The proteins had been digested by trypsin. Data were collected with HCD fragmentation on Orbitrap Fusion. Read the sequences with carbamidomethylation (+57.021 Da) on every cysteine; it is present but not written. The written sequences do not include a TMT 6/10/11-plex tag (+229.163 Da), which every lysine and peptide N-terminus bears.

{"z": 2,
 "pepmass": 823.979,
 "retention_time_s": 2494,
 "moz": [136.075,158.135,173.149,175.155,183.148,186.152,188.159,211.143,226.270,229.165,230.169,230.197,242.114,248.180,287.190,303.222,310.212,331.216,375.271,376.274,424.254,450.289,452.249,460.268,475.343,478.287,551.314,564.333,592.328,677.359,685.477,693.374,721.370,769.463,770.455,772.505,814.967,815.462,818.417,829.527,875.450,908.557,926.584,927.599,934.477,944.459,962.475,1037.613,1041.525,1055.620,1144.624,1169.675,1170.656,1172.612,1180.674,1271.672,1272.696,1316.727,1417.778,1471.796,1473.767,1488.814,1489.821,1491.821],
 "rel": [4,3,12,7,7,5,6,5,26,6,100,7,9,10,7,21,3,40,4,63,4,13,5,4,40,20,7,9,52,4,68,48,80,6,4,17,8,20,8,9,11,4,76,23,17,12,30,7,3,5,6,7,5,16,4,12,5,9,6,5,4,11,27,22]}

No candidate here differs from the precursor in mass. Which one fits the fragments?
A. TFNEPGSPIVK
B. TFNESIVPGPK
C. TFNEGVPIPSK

Select A (TFNEPGSPIVK). For the b and y ions, the match counts are 18 for A, 10 for B and 10 for C.

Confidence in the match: secure
Assignments: 183.148: internal PI-CO, 211.143: internal PI, 230.169: intact tag, 242.114: internal PGS, 303.222: a1, 310.212: internal PIV, 331.216: b1, 376.274: y1, 450.289: a2, 452.249: internal PGSPI, 460.268: b2-H2O, 475.343: y2, 478.287: b2, 551.314: internal PGSPIV, 564.333: a3, 592.328: b3, 685.477: y4, 693.374: a4, 721.370: b4, 772.505: y5, 814.967: parent-H2O++, 815.462: parent-NH3++, 818.417: b5, 829.527: y6, 875.450: b6, 926.584: y7, 934.477: a7, 944.459: b7-H2O, 962.475: b7, 1037.613: y8-H2O, 1041.525: b8-H2O, 1055.620: y8, 1169.675: y9, 1172.612: b9, 1271.672: b10, 1316.727: y10